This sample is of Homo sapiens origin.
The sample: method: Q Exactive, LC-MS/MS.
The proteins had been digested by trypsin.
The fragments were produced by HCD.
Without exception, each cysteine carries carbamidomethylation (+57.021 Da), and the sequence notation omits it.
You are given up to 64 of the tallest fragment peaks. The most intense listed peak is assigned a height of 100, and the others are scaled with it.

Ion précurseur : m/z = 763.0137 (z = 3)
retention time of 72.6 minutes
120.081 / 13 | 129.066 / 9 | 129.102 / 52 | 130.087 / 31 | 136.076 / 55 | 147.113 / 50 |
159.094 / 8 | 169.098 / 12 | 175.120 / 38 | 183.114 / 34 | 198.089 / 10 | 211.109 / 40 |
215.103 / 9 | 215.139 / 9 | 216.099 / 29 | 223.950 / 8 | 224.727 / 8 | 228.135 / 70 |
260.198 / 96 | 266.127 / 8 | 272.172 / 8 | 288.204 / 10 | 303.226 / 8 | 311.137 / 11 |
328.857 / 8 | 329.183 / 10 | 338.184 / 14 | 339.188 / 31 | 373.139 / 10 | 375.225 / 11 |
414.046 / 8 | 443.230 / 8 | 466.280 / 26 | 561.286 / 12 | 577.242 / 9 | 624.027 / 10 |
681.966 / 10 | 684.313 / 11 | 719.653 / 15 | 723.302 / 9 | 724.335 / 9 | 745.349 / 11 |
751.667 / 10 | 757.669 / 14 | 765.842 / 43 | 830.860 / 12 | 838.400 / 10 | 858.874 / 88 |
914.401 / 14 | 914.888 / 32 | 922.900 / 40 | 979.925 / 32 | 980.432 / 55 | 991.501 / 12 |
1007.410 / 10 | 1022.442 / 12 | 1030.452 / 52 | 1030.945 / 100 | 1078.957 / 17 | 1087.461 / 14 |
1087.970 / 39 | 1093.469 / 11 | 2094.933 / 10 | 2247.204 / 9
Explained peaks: 147.113 y1 +K, 260.198 y2 +I, 375.225 y3 +D, 561.286 y5 +GE, 838.400 y7 +NY, 684.313 y11++, 765.842 y12++ +Y, 858.874 y14++ +GE, 922.900 y15++ +Q, 979.925 y16++ +N, 1030.452 y17++ +T, 1087.461 y18++ +N, 228.135 b2 +LN, 329.183 b3 +T, 443.230 b4 +N, 129.102 y1-H2O, 130.087 y1-NH3, 1078.957 y18-NH3++, 211.109 b2-NH3, 198.089 internal-NT-H2O, 216.099 internal-NT, 136.076 immonium Y, 980.432 y16++ isotope, 1030.945 y17++ isotope
Peptide: LNTNQGEYEREDNYGEDIK (confidence 99%)
Elemental formula: C95H143N27O39
Calculated mass: 2286.0036 Da
Matched intensity: 63%
From protein: Tetratricopeptide repeat protein 14 (TTC14, Q96N46)
Taxon: Homo sapiens
Precursor neutral mass: 2286.019 Da
Stretches of unproven order: G6-E7, E9-D12, N13-Y14, G15-E16